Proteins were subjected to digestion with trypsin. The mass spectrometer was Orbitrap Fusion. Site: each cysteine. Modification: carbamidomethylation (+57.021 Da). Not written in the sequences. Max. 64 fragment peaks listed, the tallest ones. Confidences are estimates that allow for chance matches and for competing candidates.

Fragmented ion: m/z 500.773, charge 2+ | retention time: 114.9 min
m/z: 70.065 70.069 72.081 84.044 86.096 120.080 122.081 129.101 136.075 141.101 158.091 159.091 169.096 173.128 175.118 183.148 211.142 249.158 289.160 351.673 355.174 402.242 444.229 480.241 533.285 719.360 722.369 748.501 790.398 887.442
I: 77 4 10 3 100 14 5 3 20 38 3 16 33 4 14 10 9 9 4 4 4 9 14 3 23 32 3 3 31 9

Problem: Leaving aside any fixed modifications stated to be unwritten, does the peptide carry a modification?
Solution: No, there is none to report.

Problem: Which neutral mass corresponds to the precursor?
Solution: Taking the proton mass 1.00728 off the m/z and then multiplying by 2 gives 999.531 Da.

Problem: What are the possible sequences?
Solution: IPAWMLNR
How sure: 0.99

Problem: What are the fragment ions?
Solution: imm(P) = 70.065, imm(L/I) = 86.096, internal PA-CO = 141.101, y1-NH3 = 158.091, imm(W) = 159.091, internal PA = 169.096, y1 = 175.118, a2 = 183.148, b2 = 211.142, y2 = 289.160, y5-NH3++ = 351.673, internal PAW = 355.174, y3 = 402.242, y7++ = 444.229, y4 = 533.285, y5 = 719.360, y6 = 790.398, y7 = 887.442

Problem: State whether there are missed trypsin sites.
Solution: Zero missed sites.

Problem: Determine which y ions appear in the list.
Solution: y1, y2, y3, y4, y5, y6 and y7.

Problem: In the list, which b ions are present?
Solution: b2.

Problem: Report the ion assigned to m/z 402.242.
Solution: m/z 402.242 corresponds to y3, i.e. the last 3 residues (LNR), charge 1+.